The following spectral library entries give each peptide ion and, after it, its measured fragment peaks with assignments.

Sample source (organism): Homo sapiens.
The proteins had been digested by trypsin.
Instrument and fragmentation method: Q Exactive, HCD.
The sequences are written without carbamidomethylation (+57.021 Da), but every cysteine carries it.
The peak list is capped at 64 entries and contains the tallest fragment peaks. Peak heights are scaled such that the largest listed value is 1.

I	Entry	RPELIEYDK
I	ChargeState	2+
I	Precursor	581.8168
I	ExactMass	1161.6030
peak_mz|Int.|annotation
129.104|1.000|y(1)-H2O
147.115|0.898|y(1)
84.082|0.741|immonium K-NH3
130.088|0.676|y(1)-NH3
738.424|0.641|b(6)
1016.517|0.482|b(8)
110.073|0.445|
136.077|0.437|immonium Y
86.097|0.435|immonium L/I
262.143|0.413|y(2)
120.082|0.392|
697.409|0.298|
425.206|0.250|y(3)
609.382|0.212|b(5)
901.489|0.171|b(7)
573.305|0.167|precursor-NH3++
102.056|0.148|immonium E
572.307|0.144|
230.077|0.140|
349.212|0.135|
496.291|0.134|b(4)
560.342|0.129|
88.040|0.126|immonium D
87.056|0.122|
873.501|0.117|
710.429|0.111|a(6)
226.120|0.109|
796.474|0.109|
707.880|0.105|
703.299|0.100|
802.367|0.094|
721.373|0.092|
84.045|0.091|immonium E-H2O
202.084|0.090|
157.110|0.089|
554.251|0.088|y(4)
432.284|0.080|
643.847|0.079|
383.208|0.074|b(3)
260.200|0.074|
902.480|0.073|
266.126|0.073|
1034.524|0.073|
943.551|0.069|
101.072|0.067|
698.829|0.065|
949.434|0.065|
551.300|0.065|
472.261|0.065|
593.294|0.060|
184.073|0.059|
254.162|0.058|b(2)
999.484|0.057|b(8)-NH3
230.155|0.057|
699.340|0.056|
944.516|0.055|
1006.517|0.055|y(8)
657.317|0.054|
185.058|0.054|
175.120|0.053|
186.124|0.052|
237.134|0.052|b(2)-NH3
438.216|0.052|
112.088|0.050|immonium R-NH3
Estimated confidence: firm, 99%